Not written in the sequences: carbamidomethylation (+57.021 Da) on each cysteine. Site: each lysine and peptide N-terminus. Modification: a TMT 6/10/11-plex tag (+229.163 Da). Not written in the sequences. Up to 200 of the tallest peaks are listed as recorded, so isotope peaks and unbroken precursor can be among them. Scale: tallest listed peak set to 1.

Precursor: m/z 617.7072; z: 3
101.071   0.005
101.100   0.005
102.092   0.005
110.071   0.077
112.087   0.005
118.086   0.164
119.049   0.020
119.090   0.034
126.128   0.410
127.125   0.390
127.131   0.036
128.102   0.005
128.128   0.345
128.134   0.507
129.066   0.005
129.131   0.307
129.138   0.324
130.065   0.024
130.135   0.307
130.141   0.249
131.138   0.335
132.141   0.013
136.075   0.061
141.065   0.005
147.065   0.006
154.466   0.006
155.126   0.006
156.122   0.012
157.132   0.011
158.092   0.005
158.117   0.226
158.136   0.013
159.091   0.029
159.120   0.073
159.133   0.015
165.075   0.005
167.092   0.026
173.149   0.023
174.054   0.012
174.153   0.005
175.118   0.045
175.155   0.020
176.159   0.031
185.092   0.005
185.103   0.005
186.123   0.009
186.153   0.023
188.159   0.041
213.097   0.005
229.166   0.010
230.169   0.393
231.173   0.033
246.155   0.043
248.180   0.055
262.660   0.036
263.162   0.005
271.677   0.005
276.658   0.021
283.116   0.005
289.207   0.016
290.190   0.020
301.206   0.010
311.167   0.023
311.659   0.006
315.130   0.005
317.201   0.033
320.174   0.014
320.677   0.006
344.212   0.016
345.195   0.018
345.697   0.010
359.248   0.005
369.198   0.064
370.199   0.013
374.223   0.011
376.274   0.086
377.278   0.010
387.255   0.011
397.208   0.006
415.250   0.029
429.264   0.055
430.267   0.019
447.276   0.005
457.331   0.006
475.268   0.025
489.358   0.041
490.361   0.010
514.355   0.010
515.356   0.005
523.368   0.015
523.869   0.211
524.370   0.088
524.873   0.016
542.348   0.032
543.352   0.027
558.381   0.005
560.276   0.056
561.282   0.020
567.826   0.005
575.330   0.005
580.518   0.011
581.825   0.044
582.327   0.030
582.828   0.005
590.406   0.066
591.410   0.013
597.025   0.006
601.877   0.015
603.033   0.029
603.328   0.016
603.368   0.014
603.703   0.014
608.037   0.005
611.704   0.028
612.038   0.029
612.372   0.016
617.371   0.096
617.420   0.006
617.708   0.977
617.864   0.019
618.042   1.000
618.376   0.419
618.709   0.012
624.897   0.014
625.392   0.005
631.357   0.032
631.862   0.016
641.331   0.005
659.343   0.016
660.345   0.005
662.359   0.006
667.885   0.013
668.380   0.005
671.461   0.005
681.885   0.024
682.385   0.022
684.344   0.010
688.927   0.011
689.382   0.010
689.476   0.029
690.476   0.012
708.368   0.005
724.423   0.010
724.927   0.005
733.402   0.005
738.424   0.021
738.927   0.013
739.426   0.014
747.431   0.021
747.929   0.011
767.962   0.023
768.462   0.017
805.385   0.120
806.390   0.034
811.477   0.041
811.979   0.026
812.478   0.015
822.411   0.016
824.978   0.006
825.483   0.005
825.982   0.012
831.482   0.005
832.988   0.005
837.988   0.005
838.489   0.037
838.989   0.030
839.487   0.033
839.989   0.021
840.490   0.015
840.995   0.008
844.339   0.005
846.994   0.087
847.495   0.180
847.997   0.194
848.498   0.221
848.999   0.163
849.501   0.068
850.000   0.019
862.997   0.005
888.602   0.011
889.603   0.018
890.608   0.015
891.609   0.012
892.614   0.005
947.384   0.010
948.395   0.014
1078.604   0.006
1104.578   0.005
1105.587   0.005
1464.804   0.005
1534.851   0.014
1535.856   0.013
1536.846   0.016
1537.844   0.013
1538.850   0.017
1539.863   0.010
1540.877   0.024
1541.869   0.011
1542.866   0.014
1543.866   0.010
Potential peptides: {"SGTQSDKVTLK": 0.99}
Modified residues: only the fixed ones
Monoisotopic mass: 1850.1082 Da
Precursor error: -4.5 ppm
Share of listed intensity explained: 67%
Cleavages seen: 9 of 10
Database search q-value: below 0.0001
From protein: Vigilin (Hdlbp, Q8VDJ3)
Position in protein: 840-850
Organism: Mus musculus
Observed mass: 1850.100 Da
Order taken from the database: S5-D6
Identified fragments:
m/z 101.071: Q immonium
m/z 126.128: reporter
m/z 127.125: reporter
m/z 127.131: reporter
m/z 128.128: reporter
m/z 128.134: reporter
m/z 129.131: reporter
m/z 129.138: reporter
m/z 130.135: reporter
m/z 130.141: reporter
m/z 131.138: reporter
m/z 132.141: reporter isotope
m/z 230.169: cleaved tag
m/z 231.173: cleaved tag isotope
m/z 289.207: a1+
m/z 317.201: b1+
m/z 359.248: y1-NH3+
m/z 374.223: b2+
m/z 376.274: y1+
m/z 377.278: y1+ isotope
m/z 447.276: a3+
m/z 475.268: b3+
m/z 489.358: y2+
m/z 490.361: y2+ isotope
m/z 523.869: y5++
m/z 524.370: y5++ isotope
m/z 524.873: y5++ 2nd isotope
m/z 558.381: internal-KVT
m/z 575.330: a4+
m/z 581.825: b7++
m/z 582.327: b7++ isotope
m/z 582.828: b7++ 2nd isotope
m/z 590.406: y3+
m/z 591.410: y3+ isotope
m/z 603.328: b4+
m/z 611.704: precursor-H2O+++
m/z 612.038: precursor-H2O+++ isotope
m/z 612.372: precursor-H2O+++ 2nd isotope
m/z 617.708: precursor+++
m/z 618.042: precursor+++ isotope
m/z 618.376: precursor+++ 2nd isotope
m/z 618.709: precursor+++ 3rd isotope
m/z 624.897: y7++
m/z 631.357: b8++
m/z 631.862: b8++ isotope
m/z 671.461: y4-H2O+
m/z 681.885: b9++
m/z 682.385: b9++ isotope
m/z 688.927: y8++
m/z 689.476: y4+
m/z 690.476: y4+ isotope
m/z 738.424: b10++
m/z 738.927: b10++ isotope
m/z 739.426: b10++ 2nd isotope
m/z 767.962: y10++
m/z 768.462: y10++ isotope
m/z 805.385: b6+
m/z 806.390: b6+ isotope

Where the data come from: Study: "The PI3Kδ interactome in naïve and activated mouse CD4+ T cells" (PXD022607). The material is from Mus musculus. Recorded for this sample: material: CD4+ T cell blasts; extract: streptavidin affinity purification; mixed: p110δ-AviTag vs control pull-down, unstimulated vs TCR-stimulated. Protein digestion was performed with trypsin. How were the spectra acquired? On Q Exactive Plus, using HCD.